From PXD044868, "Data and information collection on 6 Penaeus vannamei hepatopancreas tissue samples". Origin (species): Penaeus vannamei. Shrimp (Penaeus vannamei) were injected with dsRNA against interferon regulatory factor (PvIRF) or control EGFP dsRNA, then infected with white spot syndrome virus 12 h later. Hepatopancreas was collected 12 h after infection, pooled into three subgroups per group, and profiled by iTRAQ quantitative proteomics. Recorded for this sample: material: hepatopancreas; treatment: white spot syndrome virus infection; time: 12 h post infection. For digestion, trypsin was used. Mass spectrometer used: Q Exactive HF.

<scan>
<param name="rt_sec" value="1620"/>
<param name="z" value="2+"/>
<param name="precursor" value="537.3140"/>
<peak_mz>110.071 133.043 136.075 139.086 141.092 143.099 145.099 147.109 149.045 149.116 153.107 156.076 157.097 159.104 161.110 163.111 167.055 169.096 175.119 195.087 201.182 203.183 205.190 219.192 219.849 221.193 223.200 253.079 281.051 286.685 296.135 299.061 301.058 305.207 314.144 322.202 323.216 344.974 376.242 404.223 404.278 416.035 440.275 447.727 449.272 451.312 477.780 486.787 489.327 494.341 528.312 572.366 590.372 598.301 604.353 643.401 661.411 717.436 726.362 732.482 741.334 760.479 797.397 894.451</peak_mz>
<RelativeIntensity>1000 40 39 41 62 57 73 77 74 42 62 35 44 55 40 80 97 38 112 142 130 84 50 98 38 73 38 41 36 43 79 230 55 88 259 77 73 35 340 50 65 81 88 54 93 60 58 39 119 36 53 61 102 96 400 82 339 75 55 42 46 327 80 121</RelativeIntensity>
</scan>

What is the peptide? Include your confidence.
(itraq8)-ALTAVGTH, probability 0.95

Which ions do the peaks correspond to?
110.071,imm. H
376.242,b1
661.411,b4
760.479,b5
314.144,y3
489.327,b2
590.372,b3
305.207,intact tag
643.401,b4-H2O
296.135,y3-H2O
572.366,b3-H2O
528.312,precursor-H2O++
157.097,internal VG
732.482,a5
156.076,y1

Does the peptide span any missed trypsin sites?
Count: 0.

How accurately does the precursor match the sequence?
theoretical_mz=537.3165; error=-4.6 ppm.

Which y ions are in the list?
y1 and y3.

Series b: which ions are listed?
b1, b2, b3, b4 and b5.